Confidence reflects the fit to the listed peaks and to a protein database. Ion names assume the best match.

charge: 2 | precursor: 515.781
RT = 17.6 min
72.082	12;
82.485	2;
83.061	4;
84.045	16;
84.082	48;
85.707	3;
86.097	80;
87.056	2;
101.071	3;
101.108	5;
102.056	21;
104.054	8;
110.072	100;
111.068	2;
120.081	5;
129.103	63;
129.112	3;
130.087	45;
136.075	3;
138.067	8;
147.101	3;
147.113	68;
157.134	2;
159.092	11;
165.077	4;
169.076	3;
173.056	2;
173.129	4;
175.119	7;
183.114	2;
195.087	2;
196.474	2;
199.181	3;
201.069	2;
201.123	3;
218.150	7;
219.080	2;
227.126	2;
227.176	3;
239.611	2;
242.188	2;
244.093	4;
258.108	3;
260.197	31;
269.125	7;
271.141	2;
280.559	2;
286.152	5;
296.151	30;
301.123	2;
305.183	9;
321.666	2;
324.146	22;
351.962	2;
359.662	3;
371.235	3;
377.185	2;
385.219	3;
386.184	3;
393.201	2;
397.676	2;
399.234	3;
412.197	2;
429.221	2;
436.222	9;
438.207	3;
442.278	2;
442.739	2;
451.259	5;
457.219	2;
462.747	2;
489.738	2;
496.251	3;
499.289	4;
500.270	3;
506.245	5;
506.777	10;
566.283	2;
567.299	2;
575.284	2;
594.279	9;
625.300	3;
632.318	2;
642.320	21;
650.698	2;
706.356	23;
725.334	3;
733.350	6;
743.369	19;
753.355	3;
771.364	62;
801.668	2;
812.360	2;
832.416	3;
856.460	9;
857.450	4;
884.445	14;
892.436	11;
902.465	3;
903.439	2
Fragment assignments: 84.05 [imm E-H2O]; 84.08 [imm K-NH3]; 86.10 [imm L/I]; 101.07 [imm Q]; 101.11 [imm K]; 102.06 [a1]; 129.10 [y1-H2O]; 129.11 [imm R]; 130.09 [y1-NH3]; 147.11 [y1]; 242.19 [y2-H2O]; 244.09 [internal DQ]; 258.11 [internal QE]; 260.20 [y2]; 269.13 [b2-NH3]; 286.15 [b2]; 321.67 [b5^2+]; 371.24 [a3]; 377.19 [b6-H2O^2+]; 385.22 [internal RLD]; 386.18 [b6^2+]; 399.23 [b3]; 442.74 [y7-NH3^2+]; 451.26 [y7^2+]; 496.25 [b4-H2O]; 499.29 [y4-H2O]; 500.27 [y4-NH3]; 506.78 [precursor-H2O^2+]; 625.30 [b5-NH3]; 632.32 [y5]; 642.32 [b5]; 743.37 [a6]; 753.36 [b6-H2O]; 771.36 [b6]; 884.45 [b7]
Rank 1: ERLDQELK, confident
Modifications: none
Chemical formula: C43H75N13O16
Matched intensity: 59%
Cleavages seen: 6 of 7
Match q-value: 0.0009
Observed mass: 1029.547 Da
Order taken from the database: D4-Q5
Likely also present: HWGGGVMSAK (2+, m/z 515.25): 218.15 [y2]; 305.18 [y3]; 324.15 [b2]; 436.22 [y4]; 594.28 [b6]; 706.36 [y8]; 892.44 [y9]

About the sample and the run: Protein digestion was performed with trypsin. Fragmented by HCD.